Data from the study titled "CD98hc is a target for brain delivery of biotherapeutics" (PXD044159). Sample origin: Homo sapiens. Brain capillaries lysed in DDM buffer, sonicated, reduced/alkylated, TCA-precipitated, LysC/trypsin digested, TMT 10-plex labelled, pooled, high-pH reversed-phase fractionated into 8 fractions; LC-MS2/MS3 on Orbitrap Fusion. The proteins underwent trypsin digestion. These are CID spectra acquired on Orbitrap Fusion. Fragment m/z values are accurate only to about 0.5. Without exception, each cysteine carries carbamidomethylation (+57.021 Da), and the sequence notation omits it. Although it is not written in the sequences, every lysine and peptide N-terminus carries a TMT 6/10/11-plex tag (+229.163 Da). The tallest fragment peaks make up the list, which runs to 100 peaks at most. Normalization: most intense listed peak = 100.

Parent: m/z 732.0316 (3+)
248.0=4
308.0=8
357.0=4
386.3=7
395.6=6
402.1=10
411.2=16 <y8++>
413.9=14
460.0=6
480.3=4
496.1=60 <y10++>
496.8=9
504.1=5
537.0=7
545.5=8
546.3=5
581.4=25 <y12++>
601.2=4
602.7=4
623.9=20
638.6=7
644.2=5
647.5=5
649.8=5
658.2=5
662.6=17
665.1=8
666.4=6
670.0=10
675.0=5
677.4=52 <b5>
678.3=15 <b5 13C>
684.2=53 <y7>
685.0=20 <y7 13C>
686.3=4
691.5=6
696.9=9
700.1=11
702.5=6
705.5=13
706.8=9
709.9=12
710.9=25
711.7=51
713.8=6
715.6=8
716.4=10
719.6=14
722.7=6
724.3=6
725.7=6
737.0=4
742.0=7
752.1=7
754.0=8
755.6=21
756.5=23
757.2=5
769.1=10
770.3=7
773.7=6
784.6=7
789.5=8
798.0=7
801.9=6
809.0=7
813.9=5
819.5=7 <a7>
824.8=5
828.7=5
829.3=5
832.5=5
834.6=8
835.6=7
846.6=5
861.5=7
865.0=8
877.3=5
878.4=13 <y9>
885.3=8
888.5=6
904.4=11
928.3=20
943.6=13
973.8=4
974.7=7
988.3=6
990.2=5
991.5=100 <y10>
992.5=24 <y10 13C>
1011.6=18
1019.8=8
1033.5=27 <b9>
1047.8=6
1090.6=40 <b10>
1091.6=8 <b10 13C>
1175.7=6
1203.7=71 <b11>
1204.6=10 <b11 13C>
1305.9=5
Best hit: GVSGFP(ox)GADGIP(ox)GHP(ox)GQGGPR
Assignment confidence: 0.60
Competing matches: GVSGFP(ox)GADGIP(ox)GHPGQGGP(ox)R - 0.10
Same sequence; the site is what is uncertain.